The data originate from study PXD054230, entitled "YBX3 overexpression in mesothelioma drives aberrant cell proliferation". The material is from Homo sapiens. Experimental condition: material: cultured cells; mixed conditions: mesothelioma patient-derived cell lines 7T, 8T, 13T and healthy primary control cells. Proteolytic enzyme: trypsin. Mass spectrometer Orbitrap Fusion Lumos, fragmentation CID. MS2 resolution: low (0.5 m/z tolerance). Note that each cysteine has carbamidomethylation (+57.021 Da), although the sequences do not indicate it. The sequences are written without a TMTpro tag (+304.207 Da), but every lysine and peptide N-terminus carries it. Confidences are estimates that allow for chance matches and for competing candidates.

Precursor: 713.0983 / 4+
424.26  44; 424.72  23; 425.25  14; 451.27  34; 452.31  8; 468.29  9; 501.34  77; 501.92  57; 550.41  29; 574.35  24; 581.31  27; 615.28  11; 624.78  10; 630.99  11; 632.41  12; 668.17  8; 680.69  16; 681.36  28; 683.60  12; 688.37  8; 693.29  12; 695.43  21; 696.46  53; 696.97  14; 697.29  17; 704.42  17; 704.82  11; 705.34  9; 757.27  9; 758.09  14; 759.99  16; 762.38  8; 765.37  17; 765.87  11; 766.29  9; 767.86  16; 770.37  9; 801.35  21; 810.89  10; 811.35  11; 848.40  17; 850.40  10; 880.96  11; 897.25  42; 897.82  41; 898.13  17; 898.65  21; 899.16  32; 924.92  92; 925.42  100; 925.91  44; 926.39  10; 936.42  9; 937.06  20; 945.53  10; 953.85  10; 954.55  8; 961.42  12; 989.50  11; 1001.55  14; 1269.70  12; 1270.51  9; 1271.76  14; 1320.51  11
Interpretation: GPDNCIQCAHYIDGPHCVK 99%
Modifications: only the fixed ones
Formula: C109[13C]14H191N31[15N]4O36S3
Theoretical neutral mass: 2848.3704 Da
Explained intensity: 32%
Bonds covered: 12 of 18
From protein: Epidermal growth factor receptor (EGFR, P00533)
Species: Homo sapiens
Precursor neutral mass: 2848.364 Da
Stretches of unproven order: G1-D3, C8-A9, I12-D13, G14-P15, H16-C17
Peak annotations:
b(13)++	924.92
y(6)++	501.34
y(4)++	424.26
y(1)	451.27
y(2)	550.41
b(3)	574.35
b(5)	848.40
y(10)++	765.37
y(6) or y(14)++	1001.55
y(9)++	696.97
b(6)	961.42
y(12)++	880.96
b(9)	1320.51
b(11)++	811.35
y(1) isotope	452.31
y(14)+++	668.17
b(4)	688.37